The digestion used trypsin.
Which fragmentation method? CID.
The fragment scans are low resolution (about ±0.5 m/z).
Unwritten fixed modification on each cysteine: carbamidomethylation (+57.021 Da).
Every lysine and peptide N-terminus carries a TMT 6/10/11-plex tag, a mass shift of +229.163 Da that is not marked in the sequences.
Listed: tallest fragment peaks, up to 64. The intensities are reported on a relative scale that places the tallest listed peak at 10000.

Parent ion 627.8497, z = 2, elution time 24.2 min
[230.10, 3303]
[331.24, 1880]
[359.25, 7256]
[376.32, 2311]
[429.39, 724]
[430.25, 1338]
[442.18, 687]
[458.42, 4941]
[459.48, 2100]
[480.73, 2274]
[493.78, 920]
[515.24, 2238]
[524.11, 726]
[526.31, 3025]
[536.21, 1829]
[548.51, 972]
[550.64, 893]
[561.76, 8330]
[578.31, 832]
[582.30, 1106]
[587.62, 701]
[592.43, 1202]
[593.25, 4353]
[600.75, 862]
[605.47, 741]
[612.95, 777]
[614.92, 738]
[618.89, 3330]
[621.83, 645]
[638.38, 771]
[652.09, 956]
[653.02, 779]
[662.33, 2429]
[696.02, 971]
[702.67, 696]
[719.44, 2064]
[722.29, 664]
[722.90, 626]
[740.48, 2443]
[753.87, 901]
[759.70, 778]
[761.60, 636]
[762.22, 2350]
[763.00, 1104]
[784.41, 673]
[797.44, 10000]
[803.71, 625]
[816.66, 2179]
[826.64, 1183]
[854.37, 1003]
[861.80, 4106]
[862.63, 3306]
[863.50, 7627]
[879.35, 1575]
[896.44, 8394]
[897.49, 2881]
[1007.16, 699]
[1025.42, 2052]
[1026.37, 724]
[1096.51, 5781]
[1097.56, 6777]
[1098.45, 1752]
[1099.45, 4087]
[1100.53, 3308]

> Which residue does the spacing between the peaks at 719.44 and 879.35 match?
Between the peaks lies a gap of 159.91, matching cysteine (C) with carbamidomethylation, for which the residue mass is 160.03.

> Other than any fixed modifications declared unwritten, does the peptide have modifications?
No modifications to list.

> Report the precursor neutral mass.
1253.685 Da [(m/z − 1.00728) × 2].

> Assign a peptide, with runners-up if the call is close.
EVGFGCK, confident, 99%

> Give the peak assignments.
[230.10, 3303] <n/a>
[331.24, 1880] <a1>
[359.25, 7256] <b1>
[376.32, 2311] <y1>
[429.39, 724] <n/a>
[430.25, 1338] <a2>
[442.18, 687] <n/a>
[458.42, 4941] <b2>
[459.48, 2100] <b2 isotope>
[480.73, 2274] <n/a>
[493.78, 920] <n/a>
[515.24, 2238] <b3>
[524.11, 726] <n/a>
[526.31, 3025] <n/a>
[536.21, 1829] <y2>
[548.51, 972] <n/a>
[550.64, 893] <n/a>
[561.76, 8330] <n/a>
[578.31, 832] <n/a>
[582.30, 1106] <n/a>
[587.62, 701] <n/a>
[592.43, 1202] <n/a>
[593.25, 4353] <y3>
[600.75, 862] <n/a>
[605.47, 741] <n/a>
[612.95, 777] <n/a>
[614.92, 738] <n/a>
[618.89, 3330] <parent-H2O²⁺>
[621.83, 645] <n/a>
[638.38, 771] <n/a>
[652.09, 956] <n/a>
[653.02, 779] <n/a>
[662.33, 2429] <b4>
[696.02, 971] <n/a>
[702.67, 696] <n/a>
[719.44, 2064] <b5>
[722.29, 664] <n/a>
[722.90, 626] <n/a>
[740.48, 2443] <y4>
[753.87, 901] <n/a>
[759.70, 778] <n/a>
[761.60, 636] <n/a>
[762.22, 2350] <n/a>
[763.00, 1104] <n/a>
[784.41, 673] <n/a>
[797.44, 10000] <y5>
[803.71, 625] <n/a>
[816.66, 2179] <n/a>
[826.64, 1183] <n/a>
[854.37, 1003] <n/a>
[861.80, 4106] <n/a>
[862.63, 3306] <n/a>
[863.50, 7627] <n/a>
[879.35, 1575] <b6>
[896.44, 8394] <y6>
[897.49, 2881] <y6 isotope>
[1007.16, 699] <n/a>
[1025.42, 2052] <n/a>
[1026.37, 724] <n/a>
[1096.51, 5781] <n/a>
[1097.56, 6777] <n/a>
[1098.45, 1752] <n/a>
[1099.45, 4087] <n/a>
[1100.53, 3308] <n/a>